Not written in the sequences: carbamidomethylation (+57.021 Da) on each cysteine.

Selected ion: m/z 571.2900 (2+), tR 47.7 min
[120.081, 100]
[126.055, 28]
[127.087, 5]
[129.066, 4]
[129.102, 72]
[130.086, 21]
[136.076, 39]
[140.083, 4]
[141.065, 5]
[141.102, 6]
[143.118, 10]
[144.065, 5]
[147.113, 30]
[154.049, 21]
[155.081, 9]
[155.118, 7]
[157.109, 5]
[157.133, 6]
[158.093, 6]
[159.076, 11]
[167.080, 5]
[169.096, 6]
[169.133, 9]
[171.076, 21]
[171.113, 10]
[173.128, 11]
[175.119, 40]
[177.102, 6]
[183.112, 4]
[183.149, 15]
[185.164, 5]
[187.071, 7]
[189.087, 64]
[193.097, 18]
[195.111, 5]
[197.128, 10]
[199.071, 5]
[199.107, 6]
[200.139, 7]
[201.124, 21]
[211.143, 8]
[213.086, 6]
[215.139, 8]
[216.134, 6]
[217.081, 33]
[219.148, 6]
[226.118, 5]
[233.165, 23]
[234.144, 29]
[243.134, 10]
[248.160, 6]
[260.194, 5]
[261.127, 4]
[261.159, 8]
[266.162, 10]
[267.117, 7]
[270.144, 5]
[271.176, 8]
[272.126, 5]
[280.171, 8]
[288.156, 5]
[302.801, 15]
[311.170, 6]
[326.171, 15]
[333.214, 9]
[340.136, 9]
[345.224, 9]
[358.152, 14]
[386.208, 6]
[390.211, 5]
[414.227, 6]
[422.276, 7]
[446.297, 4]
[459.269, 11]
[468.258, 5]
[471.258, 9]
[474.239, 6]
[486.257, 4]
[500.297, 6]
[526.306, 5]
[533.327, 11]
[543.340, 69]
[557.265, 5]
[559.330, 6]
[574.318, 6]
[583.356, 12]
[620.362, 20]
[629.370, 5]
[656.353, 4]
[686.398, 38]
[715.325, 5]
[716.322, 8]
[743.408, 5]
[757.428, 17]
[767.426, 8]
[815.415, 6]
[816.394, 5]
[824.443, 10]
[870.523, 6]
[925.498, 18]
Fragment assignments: 147.113 y1 +K, 234.144 y2 +S, 333.214 y3 +V, 446.297 y4 +L, 533.327 y5 +S, 620.362 y6 +S, 767.426 y7 +F, 824.443 y8 +G, 925.498 y9 +T, 217.081 b2 +SE, 129.102 y1-H2O, 130.086 y1-NH3, 216.134 y2-H2O, 199.071 b2-H2O, 189.087 a2, 270.144 int. SSL-H2O, 288.156 int. SSL, 120.081 F immonium
First choice: SETGFSSLVSK, 99%
Calculated mass: 1140.5663 Da
Intensity explained: 35%
Bonds covered: 9 of 10
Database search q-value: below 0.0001
Source protein: Insulinase (Peptidase family M16) (PMI2840, B4EZ80)
Taxon: Proteus mirabilis
Residues whose order the peaks leave open: S1-E2

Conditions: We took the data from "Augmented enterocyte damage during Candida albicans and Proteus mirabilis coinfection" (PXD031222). Species listed for the study: Candida albicans and Proteus mirabilis HI4320. Recorded for this sample: strain: HI4320; medium: KBM cell culture medium; treatment: none (unconditioned medium); time: 5 h. Digestion: trypsin. MS instrument: Q Exactive HF.